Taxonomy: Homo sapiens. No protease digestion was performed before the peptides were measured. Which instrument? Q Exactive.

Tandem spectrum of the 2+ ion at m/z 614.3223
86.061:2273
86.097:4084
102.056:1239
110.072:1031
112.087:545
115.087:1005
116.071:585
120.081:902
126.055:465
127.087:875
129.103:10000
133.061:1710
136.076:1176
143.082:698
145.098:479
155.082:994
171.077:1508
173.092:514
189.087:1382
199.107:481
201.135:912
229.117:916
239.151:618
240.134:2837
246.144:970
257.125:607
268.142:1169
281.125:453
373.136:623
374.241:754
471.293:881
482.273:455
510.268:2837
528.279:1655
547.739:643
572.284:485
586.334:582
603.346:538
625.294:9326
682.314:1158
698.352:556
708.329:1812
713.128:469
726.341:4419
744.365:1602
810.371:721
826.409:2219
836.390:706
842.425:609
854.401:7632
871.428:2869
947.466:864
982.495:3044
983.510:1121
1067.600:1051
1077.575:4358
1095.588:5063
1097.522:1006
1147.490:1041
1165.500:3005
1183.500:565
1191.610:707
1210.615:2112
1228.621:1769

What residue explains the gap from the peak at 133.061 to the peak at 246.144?
The residue mass of leucine or isoleucine (L/I) is 113.084, which matches the gap of 113.083.

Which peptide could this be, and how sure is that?
(-17.03)-QRIEDTQKLN (99%)

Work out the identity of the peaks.
imm. L/I 86.10
imm. E 102.06
imm. R-NH3 112.09
y1 133.06
y2-NH3 229.12
y2 246.14
b2 268.14
y3 374.24
internal-TQKL 471.29
a4 482.27
b4 510.27
y5 603.35
b5 625.29
a6 698.35
b6-H2O 708.33
b6 726.34
a7 826.41
b7-H2O 836.39
b7 854.40
b8 982.50
b9-H2O 1077.58
b9 1095.59

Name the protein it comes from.
Dentin sialophosphoprotein (DSPP, Q9NZW4), residues 339 to 348.

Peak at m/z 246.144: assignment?
m/z 246.144 represents y2, namely the last 2 residues (LN), charge 1+.

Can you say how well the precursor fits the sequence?
The calculated m/z comes out at 614.3200, for an error of +3.7 ppm.